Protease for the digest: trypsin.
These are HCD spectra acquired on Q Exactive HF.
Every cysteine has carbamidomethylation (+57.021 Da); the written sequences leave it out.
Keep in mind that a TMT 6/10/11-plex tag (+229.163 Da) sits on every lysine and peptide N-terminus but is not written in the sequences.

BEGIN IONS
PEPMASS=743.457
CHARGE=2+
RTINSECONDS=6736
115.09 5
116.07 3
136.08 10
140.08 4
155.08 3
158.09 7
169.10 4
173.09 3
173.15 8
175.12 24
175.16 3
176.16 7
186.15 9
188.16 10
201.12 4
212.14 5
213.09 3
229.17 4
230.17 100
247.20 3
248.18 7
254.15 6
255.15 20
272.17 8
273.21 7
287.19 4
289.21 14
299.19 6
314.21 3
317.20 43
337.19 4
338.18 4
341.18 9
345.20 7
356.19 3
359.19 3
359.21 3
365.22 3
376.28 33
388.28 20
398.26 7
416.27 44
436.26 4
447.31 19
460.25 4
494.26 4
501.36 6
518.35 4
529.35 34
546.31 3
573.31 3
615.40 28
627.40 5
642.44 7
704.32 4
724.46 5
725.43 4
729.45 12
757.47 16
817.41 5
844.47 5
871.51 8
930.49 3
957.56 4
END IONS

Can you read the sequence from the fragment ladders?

The precursor appears at m/z 743.457 with charge 2+; its neutral mass is 1484.899 Da.

y ladder, starting at 19.018 for water plus a proton, read from the C-terminus:
y1 376.28: +357.26 = K(+229.16)
y2 447.31: +71.03 = A
y3 518.35: +71.04 = A
y4 615.40: +97.05 = P
y5 729.45: +114.05 = N
y6 844.47: +115.02 = D
y7 957.56: +113.09 = L/I
From the last y ion to the intact peptide (MH+): 528.35 = residues not identified by this step

The b series goes from the N-terminus, and its starting value is a proton (1.007):
b1 317.20: +316.19 = S with the terminal +229.16
b2 416.27: +99.07 = V
b3 529.35: +113.08 = L/I
b4 642.44: +113.09 = L/I
b5 757.47: +115.03 = D
b6 871.51: +114.04 = N

matched_peptide = SVLIDNPAAK; calculated_mass = 1484.897 Da. The steps do not tell L from I, so the letters chosen there are not shown by the ladders.

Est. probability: 99%
Fragment matches: int. PA (169.10) | tag ion (230.17) | a1 (289.21) | b1 (317.20) | y1 (376.28) | a2 (388.28) | b2-18 (398.26) | b2 (416.27) | y2 (447.31) | a3 (501.36) | y3 (518.35) | b3 (529.35) | y4 (615.40) | b4 (642.44) | y5 (729.45) | b5 (757.47) | y6 (844.47) | b6 (871.51) | y7 (957.56)